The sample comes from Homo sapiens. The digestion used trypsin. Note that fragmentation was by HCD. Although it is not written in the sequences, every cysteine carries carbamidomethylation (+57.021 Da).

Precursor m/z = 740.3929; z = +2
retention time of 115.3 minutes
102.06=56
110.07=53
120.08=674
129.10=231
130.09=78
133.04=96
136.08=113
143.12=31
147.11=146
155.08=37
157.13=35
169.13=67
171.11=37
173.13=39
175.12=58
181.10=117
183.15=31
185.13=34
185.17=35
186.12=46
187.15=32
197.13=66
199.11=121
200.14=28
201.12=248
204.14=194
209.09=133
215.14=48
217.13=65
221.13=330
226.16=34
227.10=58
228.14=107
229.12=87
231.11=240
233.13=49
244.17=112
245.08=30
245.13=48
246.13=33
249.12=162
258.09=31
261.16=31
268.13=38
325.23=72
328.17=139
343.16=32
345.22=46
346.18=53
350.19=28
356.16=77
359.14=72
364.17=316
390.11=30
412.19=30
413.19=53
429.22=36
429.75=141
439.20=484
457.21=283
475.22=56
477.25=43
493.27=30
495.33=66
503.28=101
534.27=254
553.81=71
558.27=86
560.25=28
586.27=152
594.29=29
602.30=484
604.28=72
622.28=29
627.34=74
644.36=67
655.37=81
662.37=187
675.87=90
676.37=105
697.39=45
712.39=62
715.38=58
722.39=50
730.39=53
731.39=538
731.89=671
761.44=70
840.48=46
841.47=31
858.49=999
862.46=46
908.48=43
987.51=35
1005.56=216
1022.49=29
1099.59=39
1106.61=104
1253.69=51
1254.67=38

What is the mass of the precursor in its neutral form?
(m/z − 1.00728) × 2 = 1478.771 Da.

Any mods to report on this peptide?
No reportable modification.

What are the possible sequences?
EPFTFPVKGICGK
Conf.: 99%

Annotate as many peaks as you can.
102.06  a1+
120.08  imm F
129.10  y1-H2O+
130.09  y1-NH3+
133.04  imm C(cam)
143.12  int GI-CO
147.11  y1+
169.13  int PV-CO
171.11  int GI
186.12  y2-H2O+
197.13  int PV
199.11  a2+
204.14  y2+
209.09  b2-H2O+
217.13  int PF-CO
221.13  int FT-CO
227.10  b2+
231.11  int FT-H2O
245.13  int PF
249.12  int FT
325.23  int PVK
346.18  a3+
356.16  b3-H2O+
364.17  y3+
429.75  y8++
457.21  b4-H2O+
475.22  b4+
477.25  y4+
495.33  int PVKGI
503.28  y9++
534.27  y5+
553.81  y10++
604.28  b5-H2O+
627.34  y11++
655.37  int PVKGIC
662.37  y6+
675.87  y12++
676.37  y12++ isotope
731.39  precursor-H2O++
731.89  precursor-H2O++ isotope
761.44  y7+
841.47  y8-NH3+
858.49  y8+
1005.56  y9+
1099.59  b10-NH3+
1106.61  y10+

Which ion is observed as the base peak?
The signal at m/z 858.49 corresponds to y8+, namely the last 8 residues (PVKGICGK), charge 1+.

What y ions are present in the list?
y1, y2, y3, y4, y5, y6, y7, y8, y9, y10, y11 and y12.